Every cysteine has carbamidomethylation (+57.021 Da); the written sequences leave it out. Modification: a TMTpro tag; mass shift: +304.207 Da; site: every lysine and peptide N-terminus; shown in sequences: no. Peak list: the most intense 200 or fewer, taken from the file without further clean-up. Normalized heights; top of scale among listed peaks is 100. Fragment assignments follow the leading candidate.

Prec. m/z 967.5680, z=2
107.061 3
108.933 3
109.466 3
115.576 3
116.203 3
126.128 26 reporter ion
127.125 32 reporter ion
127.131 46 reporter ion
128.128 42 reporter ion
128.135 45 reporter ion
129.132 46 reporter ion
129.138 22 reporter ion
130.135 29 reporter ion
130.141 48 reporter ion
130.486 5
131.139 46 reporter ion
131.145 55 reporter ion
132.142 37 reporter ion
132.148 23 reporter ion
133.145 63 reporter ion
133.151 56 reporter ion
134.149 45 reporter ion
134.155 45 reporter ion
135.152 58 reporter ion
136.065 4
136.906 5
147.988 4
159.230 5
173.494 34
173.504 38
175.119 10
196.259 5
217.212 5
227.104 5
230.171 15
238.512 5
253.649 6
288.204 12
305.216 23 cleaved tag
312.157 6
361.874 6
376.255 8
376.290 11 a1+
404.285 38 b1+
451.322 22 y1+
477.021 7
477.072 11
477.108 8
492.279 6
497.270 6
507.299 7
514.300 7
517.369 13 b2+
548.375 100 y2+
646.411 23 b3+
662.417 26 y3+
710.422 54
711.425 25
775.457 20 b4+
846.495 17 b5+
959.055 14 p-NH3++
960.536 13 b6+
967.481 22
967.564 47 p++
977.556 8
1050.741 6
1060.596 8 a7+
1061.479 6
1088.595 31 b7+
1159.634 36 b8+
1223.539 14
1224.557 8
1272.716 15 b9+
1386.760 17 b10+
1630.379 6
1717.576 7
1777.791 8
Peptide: VLEEANQAINPK (confidence 0.99)
Modifications: only the fixed ones | Formula: C73[13C]14H146N18[15N]4O26 | Bonds covered: 11 of 11 | Protein: Probable ATP-dependent RNA helicase DDX17 (Ddx17, Q501J6) | Taxon: Mus musculus | Measured neutral mass: 1933.121 Da

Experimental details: Organism: Mus musculus. Digestion: trypsin. The peptide ions were fragmented by HCD; the mass spectrometer was Orbitrap Fusion.